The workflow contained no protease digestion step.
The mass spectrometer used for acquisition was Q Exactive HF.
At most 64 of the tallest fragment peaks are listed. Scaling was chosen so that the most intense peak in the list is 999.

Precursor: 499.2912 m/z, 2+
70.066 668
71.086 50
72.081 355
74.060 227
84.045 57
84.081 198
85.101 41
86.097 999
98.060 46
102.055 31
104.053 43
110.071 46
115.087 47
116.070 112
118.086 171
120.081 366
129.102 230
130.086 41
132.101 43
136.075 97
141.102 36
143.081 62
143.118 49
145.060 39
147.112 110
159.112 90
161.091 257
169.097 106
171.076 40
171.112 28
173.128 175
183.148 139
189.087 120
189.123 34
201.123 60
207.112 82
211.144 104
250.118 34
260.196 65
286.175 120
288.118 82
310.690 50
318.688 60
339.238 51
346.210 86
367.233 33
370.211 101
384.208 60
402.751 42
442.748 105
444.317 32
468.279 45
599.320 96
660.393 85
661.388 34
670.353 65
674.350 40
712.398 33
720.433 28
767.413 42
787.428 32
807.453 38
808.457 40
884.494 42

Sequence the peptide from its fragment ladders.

For the precursor at m/z 499.2912 in charge state 2+, the neutral mass is 996.568 Da.

y series, read from the C-terminus, beginning at water plus a proton (19.018):
y1 118.086: +99.068 = V
y2 189.123: +71.037 = A
y3 286.175: +97.052 = P
y(n) 674.350: +388.175 = an open gap
y(n) 787.428: +113.078 = L/I
y(n) 884.494: +97.066 = P
Gap from the last y ion to MH+: 113.08 = L/I

b series from the N-terminal end, starting value H+ (1.007):
b2 211.144: +210.137 = possibly L/I + P
b(n) 712.398: +501.254 = an open gap
Last b -> MH+ - H2O (whole peptide): 267.17 = an open gap

Together the steps give LPL[388.175 Da]PAV, with each open stretch written as its mass. I and L are not distinguished.

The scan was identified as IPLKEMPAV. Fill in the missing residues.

388.175 Da is KEM, whose residues add up to 388.178.
Whole peptide: calculated 996.568 Da, measured 996.568.

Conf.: almost certain
Labelled peaks:
mz,ion
70.066,imm(P)
72.081,imm(V)
84.045,imm(E-H2O)
84.081,imm(K-NH3)
86.097,imm(L/I)
102.055,imm(E)
104.053,imm(M)
118.086,y1+
141.102,internal-PA-CO
169.097,internal-PA
171.112,y2-H2O+
183.148,a2+
189.123,y2+
211.144,b2+
286.175,y3+
339.238,internal-PLK
442.748,y8++
468.279,internal-PLKE
599.320,internal-PLKEM
674.350,y6+
712.398,b6+
787.428,y7+
884.494,y8+